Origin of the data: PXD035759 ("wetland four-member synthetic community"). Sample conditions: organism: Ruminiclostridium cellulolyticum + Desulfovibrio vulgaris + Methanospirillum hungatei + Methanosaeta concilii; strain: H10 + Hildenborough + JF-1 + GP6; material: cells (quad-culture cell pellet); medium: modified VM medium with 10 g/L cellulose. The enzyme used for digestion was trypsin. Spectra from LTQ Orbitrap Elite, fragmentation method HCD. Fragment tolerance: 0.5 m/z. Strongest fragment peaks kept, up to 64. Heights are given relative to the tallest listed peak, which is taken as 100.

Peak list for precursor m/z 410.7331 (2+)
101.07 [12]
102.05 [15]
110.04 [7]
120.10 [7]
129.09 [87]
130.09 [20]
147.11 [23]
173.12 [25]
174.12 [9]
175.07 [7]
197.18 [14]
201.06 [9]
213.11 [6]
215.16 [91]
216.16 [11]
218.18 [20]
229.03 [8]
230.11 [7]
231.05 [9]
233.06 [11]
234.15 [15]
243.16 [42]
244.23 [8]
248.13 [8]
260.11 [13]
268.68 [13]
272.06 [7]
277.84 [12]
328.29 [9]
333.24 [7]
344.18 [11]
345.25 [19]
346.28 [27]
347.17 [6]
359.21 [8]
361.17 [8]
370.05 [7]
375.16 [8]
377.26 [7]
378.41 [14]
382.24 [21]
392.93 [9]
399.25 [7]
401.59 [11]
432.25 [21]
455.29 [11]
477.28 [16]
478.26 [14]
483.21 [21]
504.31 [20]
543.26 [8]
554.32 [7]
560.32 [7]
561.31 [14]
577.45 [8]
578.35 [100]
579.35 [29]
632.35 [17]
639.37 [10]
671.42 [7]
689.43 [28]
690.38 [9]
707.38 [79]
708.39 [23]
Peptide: IETMKAK (confidence 99%)
Chemical formula: C35H65N9O11S
Precursor error: -0.9 ppm
Protein match: Ribosome-recycling factor (frr, B8I6D5)
Neutral mass: 819.452 Da
Stretches of unproven order: none
Identified fragments: 578.35: y5 | 215.16: a2 | 129.09: y1-18 | 707.38: y6 | 243.16: b2 | 579.35: y5 isotope | 689.43: y6-18 | 346.28: y3 | 708.39: y6 isotope | 147.11: y1 | 218.18: y2 | 477.28: y4 | 561.31: y5-17 | 344.18: b3 | 328.29: y3-18 | 560.32: y5-18